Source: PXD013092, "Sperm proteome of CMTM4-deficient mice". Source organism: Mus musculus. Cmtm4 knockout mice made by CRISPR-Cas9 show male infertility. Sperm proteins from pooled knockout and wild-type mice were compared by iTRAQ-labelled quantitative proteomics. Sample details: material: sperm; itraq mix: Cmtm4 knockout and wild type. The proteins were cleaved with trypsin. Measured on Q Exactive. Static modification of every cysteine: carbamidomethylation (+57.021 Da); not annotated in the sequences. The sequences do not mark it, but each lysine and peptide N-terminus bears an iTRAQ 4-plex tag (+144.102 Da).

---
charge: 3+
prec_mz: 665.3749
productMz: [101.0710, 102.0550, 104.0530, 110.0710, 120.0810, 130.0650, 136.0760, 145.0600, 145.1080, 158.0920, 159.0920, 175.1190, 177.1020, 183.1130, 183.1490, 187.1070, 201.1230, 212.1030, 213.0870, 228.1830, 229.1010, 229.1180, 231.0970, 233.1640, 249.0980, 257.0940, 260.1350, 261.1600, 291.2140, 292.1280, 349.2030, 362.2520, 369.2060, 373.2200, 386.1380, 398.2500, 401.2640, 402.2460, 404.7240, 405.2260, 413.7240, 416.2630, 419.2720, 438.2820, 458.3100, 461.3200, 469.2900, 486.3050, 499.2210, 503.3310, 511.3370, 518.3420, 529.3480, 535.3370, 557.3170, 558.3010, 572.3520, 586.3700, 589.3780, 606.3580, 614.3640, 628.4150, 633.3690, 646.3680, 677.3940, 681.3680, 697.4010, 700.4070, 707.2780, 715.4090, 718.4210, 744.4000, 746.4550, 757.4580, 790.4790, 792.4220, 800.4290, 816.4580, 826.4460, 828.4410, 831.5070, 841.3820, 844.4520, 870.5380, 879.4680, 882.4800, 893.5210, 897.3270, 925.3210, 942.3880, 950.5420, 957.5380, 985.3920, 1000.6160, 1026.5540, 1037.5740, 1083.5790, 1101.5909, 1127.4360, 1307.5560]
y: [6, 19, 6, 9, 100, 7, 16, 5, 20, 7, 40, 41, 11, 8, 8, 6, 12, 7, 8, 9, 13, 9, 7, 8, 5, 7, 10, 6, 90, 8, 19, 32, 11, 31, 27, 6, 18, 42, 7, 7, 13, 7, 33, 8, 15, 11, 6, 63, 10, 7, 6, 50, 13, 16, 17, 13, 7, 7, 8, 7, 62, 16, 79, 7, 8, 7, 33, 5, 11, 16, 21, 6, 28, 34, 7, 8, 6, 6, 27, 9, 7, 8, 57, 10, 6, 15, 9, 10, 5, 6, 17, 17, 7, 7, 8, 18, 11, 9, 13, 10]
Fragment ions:
* 291.2140 = y1
* 419.2720 = y2
* 518.3420 = y3
* 633.3690 = y4
* 746.4550 = y5
* 893.5210 = y6
* 950.5420 = y7
* 1037.5740 = y8
* 260.1350 = b1
* 373.2200 = b2
* 486.3050 = b3
* 614.3640 = b4
* 715.4090 = b5
* 844.4520 = b6
* 957.5380 = b7
* 1101.5909 = b9
* 401.2640 = y2-H2O
* 402.2460 = y2-NH3
* 697.4010 = b5-H2O
* 826.4460 = b6-H2O
* 1026.5540 = b8-H2O
* 1083.5790 = b9-H2O
* 458.3100 = a3
* 586.3700 = a4
* 816.4580 = a6
* 145.0600 = internal-SG
* 183.1130 = internal-LS-H2O
* 201.1230 = internal-LS
* 213.0870 = internal-TE-H2O
* 229.1180 = internal-LD
* 231.0970 = internal-TE
* 233.1640 = internal-FL-CO
* 261.1600 = internal-FL
* 292.1280 = internal-SGF
* 101.0710 = imm Q
* 102.0550 = imm E
* 120.0810 = imm F
* 145.1080 = tag ion
Hits:
  DLLQTELSGFLDVQK	99%
PTMs: only the fixed ones; Calculated monoisotopic mass: 1993.0975 Da; Error: +2.7 ppm; Cleavages seen: 14 of 14; From protein: Protein S100-A1 (S100a1, P56565); Residues: 36-50; Taxon: Mus musculus; Measured neutral mass: 1993.103 Da; Stretches of unproven order: none